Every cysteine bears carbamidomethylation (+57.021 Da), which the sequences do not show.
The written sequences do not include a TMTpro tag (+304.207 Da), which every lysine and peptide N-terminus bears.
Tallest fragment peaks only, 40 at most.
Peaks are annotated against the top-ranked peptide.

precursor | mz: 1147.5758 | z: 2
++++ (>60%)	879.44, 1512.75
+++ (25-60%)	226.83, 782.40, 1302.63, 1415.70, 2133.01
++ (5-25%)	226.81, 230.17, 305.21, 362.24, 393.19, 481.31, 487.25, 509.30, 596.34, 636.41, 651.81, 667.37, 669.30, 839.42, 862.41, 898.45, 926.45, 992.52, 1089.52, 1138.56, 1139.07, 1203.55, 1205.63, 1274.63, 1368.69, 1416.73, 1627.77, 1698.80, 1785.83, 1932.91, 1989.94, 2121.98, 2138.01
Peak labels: [(305.21, "cleaved tag"), (362.24, "b1"), (393.19, "y3"), (481.31, "a2"), (487.25, "internal-PIFE"), (509.30, "b2"), (596.34, "b3"), (667.37, "b4"), (669.30, "y5"), (782.40, "b5"), (839.42, "b6"), (862.41, "y7-NH3"), (879.44, "y7"), (898.45, "a7"), (926.45, "b7"), (992.52, "y8"), (1089.52, "b8"), (1138.56, "precursor-H2O 2+"), (1139.07, "precursor-NH3 2+"), (1203.55, "b9"), (1205.63, "y10"), (1274.63, "a10"), (1302.63, "b10"), (1368.69, "y11"), (1415.70, "b11"), (1512.75, "b12"), (1627.77, "y14"), (1698.80, "y15"), (1785.83, "y16"), (1932.91, "y17")]
Suggested sequence: GFSADGSYNVIPIFEMSR (confidence 0.99)
PTMs: only the fixed ones
Molecular formula: C97[13C]7H157N23[15N]2O31S
Precursor mass error: -0.1 ppm
Cleavages seen: 14 of 17
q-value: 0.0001
Species: Bdellovibrio bacteriovorus

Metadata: Sample: Bdellovibrio bacteriovorus HD100. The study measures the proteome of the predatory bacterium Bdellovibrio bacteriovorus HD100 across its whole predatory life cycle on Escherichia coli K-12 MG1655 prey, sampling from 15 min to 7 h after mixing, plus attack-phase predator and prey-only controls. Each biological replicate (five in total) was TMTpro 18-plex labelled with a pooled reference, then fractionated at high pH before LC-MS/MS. Experimental condition: strain: HD100 and K-12 MG1655; material: cell pellet; genotype: wild type; medium: Ca/HEPES buffer. Digestion enzyme: trypsin. Instrument of acquisition: Orbitrap Fusion Lumos.